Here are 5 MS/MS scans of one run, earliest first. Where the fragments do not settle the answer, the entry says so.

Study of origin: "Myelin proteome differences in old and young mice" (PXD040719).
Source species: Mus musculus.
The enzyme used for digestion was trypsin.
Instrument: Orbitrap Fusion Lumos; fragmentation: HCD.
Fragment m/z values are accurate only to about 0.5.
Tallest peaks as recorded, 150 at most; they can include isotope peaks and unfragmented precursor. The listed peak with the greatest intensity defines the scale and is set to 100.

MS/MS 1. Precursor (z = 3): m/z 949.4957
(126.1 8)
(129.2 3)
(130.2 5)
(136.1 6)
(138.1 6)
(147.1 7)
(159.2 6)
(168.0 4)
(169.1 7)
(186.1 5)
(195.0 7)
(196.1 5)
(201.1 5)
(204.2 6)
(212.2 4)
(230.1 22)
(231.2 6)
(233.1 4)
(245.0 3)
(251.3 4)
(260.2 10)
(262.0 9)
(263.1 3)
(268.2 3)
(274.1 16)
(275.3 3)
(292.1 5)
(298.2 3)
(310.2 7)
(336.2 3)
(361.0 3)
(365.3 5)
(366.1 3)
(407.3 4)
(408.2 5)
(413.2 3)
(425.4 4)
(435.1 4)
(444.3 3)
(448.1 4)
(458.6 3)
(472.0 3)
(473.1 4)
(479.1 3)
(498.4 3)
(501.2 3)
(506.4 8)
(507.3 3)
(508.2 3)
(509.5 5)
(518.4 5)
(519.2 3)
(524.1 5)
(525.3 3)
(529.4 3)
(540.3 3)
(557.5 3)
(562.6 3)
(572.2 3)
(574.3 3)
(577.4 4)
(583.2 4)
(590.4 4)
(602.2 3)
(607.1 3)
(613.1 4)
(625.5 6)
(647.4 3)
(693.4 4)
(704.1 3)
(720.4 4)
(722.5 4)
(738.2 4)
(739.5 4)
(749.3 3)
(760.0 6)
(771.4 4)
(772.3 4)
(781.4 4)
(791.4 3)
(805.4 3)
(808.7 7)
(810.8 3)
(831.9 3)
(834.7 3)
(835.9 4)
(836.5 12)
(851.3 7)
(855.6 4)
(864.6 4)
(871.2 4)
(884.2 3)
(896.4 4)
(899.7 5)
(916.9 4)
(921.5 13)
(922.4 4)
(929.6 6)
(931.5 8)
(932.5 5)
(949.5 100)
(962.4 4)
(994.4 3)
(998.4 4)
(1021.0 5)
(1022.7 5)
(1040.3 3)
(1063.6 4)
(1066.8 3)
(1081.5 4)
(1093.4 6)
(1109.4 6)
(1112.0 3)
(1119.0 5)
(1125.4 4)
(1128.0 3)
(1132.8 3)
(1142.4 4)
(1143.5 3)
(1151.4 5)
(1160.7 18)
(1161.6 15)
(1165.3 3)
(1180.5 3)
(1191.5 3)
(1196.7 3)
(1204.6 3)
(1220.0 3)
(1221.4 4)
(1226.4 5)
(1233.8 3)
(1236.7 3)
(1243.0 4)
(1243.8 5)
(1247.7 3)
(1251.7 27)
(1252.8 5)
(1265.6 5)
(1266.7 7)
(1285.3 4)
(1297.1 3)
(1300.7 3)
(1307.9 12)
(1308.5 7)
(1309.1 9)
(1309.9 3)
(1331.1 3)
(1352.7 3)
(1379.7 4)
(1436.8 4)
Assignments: none
Sequence: no confident match

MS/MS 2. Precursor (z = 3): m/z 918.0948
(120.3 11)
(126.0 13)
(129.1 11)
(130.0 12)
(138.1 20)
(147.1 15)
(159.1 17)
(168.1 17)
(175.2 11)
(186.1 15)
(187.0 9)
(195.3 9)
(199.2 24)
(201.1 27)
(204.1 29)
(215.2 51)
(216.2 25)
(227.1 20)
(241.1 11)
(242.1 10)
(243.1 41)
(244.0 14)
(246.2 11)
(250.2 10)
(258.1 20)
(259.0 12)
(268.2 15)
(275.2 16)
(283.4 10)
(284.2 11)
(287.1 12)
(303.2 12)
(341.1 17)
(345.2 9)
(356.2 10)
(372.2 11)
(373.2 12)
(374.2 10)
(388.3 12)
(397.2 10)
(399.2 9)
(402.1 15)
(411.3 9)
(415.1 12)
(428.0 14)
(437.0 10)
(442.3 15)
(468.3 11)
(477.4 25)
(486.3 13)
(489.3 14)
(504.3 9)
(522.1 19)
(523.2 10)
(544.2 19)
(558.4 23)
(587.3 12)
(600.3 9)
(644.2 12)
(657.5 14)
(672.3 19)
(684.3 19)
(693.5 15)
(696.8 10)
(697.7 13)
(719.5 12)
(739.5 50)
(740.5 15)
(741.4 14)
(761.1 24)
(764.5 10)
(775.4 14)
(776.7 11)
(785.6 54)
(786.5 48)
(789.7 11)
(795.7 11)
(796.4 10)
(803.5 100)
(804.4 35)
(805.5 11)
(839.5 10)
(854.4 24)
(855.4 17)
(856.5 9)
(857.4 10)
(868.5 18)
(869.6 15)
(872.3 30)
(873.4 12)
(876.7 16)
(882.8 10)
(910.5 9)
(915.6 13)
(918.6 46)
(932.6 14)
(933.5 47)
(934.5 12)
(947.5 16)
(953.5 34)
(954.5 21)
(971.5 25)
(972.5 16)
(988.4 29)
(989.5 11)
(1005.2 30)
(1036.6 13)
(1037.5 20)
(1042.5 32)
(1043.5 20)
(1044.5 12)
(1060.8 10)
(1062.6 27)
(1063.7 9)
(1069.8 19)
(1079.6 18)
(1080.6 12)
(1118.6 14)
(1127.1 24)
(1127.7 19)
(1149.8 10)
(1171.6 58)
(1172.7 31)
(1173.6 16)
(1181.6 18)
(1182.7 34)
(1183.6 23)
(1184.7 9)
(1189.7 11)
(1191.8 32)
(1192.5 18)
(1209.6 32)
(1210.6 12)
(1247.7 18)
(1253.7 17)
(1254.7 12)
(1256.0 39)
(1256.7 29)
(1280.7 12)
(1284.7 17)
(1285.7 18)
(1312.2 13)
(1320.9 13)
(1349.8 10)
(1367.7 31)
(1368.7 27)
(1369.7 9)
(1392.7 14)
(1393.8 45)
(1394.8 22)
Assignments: 246.2 y2, 803.5 y7, 932.6 y8, 1079.6 y9, 1182.7 y10, 1253.7 y11, 1367.7 y12, 544.2 b4, 672.3 b5, 971.5 b8, 486.3 b8++, 1042.5 b9, 1171.6 b10, 1284.7 b11, 693.5 b12++, 1062.6 y9-NH3, 397.2 b3-H2O, 854.4 b7-H2O, 250.2 a2, 120.3 imm F, 804.4 y7 M+1, 972.5 b8 M+1, 1043.5 b9 M+1, 1063.7 y9-NH3 M+1, 1080.6 y9 M+1, 1172.7 b10 M+1, 1183.6 y10 M+1, 1254.7 y11 M+1, 1368.7 y12 M+1
Sequence: (carb)-AYHEQLSVAEITNACFEPANQM(ox)VK (prob. 0.55) or (carb)-AYHEQLSVAEITNACFEP(ox)ANQMVK (prob. 0.10)

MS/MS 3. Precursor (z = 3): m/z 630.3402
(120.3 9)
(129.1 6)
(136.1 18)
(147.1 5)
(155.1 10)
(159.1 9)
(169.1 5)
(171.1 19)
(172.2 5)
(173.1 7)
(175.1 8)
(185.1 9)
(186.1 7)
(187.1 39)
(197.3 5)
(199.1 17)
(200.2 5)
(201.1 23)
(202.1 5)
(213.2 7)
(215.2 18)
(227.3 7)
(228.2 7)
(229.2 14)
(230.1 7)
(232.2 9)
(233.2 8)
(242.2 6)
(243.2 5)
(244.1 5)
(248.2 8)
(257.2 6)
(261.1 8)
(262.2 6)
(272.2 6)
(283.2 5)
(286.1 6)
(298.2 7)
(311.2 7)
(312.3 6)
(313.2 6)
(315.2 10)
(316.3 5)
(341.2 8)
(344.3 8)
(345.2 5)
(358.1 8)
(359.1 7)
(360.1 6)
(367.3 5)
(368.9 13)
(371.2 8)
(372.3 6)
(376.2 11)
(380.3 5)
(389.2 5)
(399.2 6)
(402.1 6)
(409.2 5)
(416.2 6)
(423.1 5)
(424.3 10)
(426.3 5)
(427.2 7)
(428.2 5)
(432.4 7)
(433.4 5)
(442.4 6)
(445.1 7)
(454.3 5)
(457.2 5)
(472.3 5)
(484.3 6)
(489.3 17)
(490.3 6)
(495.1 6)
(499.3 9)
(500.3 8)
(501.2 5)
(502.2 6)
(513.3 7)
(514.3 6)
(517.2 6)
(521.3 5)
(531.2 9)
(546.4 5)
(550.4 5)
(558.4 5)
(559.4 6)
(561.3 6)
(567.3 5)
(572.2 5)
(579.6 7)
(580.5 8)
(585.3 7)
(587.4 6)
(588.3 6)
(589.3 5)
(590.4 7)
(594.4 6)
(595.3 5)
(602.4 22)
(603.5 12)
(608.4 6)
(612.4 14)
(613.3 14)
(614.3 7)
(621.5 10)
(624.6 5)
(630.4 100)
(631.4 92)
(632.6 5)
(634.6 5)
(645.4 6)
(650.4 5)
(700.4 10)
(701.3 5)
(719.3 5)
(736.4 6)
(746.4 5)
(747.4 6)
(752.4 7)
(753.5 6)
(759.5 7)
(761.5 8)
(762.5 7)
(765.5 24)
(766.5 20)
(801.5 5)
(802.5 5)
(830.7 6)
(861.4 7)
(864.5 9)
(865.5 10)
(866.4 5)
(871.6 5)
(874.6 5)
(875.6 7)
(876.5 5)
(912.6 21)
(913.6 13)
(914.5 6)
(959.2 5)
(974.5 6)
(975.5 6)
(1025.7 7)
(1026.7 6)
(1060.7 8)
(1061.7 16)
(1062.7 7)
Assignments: 147.1 y1, 248.2 y2, 376.2 y3, 489.3 y4, 602.4 y5, 765.5 y6, 912.6 y7, 513.3 y8++, 215.2 b2, 344.3 b3, 445.1 b4, 736.4 b6, 864.5 b7, 129.1 y1-H2O, 472.3 y4-NH3, 747.4 y6-H2O, 427.2 b4-H2O, 719.3 b6-NH3, 187.1 a2, 136.1 imm Y, 490.3 y4 M+1, 603.5 y5 M+1, 913.6 y7 M+1
Sequence: TLETYQQLFYLLQTK (prob. 0.99)
Monoisotopic mass: 1887.9982 Da

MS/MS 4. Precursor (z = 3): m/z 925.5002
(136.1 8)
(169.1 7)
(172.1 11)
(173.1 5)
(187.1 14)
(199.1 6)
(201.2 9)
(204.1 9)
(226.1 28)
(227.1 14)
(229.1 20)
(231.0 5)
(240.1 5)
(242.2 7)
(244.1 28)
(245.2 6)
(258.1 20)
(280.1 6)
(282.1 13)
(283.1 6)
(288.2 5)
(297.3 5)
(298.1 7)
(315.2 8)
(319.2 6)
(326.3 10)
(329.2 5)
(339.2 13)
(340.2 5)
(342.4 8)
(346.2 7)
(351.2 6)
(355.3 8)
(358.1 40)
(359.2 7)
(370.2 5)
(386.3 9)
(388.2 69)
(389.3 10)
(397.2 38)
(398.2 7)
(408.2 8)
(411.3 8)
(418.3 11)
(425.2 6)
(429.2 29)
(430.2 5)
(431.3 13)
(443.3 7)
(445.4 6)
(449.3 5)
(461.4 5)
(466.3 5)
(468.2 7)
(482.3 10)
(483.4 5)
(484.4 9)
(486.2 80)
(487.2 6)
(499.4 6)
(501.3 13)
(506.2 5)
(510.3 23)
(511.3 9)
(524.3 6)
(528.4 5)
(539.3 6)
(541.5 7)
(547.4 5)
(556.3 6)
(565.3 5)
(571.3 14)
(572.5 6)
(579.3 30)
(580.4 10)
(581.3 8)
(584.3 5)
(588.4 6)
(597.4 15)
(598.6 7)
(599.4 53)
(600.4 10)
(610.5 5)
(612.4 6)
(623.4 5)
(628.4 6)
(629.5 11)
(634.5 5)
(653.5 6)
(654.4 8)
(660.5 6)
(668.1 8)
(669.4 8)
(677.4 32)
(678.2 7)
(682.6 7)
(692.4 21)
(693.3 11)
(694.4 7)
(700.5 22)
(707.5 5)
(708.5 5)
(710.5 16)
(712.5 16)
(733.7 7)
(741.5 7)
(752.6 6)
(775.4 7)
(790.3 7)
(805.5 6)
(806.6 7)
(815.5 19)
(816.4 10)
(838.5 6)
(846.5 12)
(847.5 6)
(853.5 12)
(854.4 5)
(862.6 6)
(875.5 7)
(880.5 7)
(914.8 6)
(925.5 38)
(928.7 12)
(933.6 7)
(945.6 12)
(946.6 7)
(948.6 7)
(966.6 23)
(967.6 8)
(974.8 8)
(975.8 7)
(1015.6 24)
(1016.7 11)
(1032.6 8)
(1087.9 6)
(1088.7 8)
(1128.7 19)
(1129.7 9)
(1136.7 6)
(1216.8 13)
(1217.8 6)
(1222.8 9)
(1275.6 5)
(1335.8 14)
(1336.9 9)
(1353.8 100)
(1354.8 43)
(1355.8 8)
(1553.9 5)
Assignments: 204.1 y2, 388.2 y4, 501.3 y5, 629.5 y6, 700.5 y7, 815.5 y8, 928.7 y9, 1015.6 y10, 1128.7 y11, 1353.8 y13, 677.4 y13++, 1553.9 y15, 1088.7 y21++, 172.1 b2, 229.1 b3, 358.1 b4, 429.2 b5, 486.2 b6, 599.4 b7, 712.5 b8, 187.1 y2-NH3, 612.4 y6-NH3, 1335.8 y13-H2O, 468.2 b6-H2O, 201.2 a3, 359.2 b4 M+1, 389.3 y4 M+1, 430.2 b5 M+1, 487.2 b6 M+1, 600.4 b7 M+1, 816.4 y8 M+1, 1016.7 y10 M+1, 1129.7 y11 M+1, 1336.9 y13-H2O M+1, 1354.8 y13 M+1
Sequence: (carb)-GAGEAGLLPALDLSIPQLSLDAQLPSGK (prob. 0.90)
Monoisotopic mass: 2773.4862 Da

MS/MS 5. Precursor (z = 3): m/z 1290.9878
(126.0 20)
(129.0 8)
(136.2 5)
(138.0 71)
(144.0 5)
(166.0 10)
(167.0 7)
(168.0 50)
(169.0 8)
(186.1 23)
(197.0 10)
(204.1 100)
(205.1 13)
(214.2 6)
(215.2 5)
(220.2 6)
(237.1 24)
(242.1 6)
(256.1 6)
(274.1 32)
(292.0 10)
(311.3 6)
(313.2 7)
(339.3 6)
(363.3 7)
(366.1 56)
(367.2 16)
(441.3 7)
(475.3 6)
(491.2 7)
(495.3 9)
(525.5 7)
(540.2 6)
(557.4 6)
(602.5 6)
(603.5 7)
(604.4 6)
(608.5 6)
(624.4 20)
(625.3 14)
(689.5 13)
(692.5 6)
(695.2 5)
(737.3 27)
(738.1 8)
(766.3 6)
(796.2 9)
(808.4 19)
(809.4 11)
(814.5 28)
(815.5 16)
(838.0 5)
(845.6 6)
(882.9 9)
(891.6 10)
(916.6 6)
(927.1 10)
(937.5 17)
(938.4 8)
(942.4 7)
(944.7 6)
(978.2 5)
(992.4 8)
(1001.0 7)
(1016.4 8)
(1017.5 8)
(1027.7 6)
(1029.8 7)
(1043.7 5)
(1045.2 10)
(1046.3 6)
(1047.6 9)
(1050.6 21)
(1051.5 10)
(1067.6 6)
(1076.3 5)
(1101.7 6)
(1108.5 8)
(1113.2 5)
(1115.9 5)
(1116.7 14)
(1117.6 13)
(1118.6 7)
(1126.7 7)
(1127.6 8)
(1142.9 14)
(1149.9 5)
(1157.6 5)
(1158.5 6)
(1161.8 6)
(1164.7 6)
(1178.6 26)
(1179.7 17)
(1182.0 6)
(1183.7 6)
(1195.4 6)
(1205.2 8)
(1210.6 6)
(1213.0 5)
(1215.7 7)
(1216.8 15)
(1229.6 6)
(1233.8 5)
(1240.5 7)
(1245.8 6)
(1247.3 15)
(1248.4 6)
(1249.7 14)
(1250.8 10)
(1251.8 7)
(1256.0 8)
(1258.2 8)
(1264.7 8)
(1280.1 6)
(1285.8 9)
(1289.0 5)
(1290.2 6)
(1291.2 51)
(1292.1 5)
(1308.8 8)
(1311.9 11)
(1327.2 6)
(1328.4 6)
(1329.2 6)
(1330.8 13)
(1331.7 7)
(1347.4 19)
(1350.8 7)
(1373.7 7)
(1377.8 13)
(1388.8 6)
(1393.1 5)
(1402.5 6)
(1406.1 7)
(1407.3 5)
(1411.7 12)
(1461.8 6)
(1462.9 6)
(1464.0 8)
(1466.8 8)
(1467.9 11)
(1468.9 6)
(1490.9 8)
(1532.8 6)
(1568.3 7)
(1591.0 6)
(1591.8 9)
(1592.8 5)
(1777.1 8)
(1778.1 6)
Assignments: 602.5 y6, 814.5 y8, 1116.7 y11, 1215.7 y12, 1330.8 y13, 1461.8 y14, 796.2 y15++, 1777.1 y17, 1045.2 y20++, 1126.7 y21++, 1247.3 y23++, 237.1 b2, 366.1 b3, 495.3 b4, 624.4 b5, 737.3 b6, 808.4 b7, 937.5 b8, 1050.6 b9, 1178.6 b10, 1249.7 b11, 689.5 b12++, 1490.9 b13, 891.6 b15++, 927.1 b16++, 1047.6 b18++, 1205.2 b21++, 1377.8 b12 or b24++, 136.2 imm Y, 367.2 b3 M+1, 809.4 b7 M+1, 815.5 y8 M+1, 938.4 b8 M+1, 1051.5 b9 M+1, 1179.7 b10 M+1, 1250.8 b11 M+1, 1331.7 y13 M+1, 1778.1 y17 M+1
Sequence: VHEEEIAELQAQIQYAQISVEMDVSSKPDLSAALK isolated at M+1 (prob. 0.90)
Monoisotopic mass: 3868.9404 Da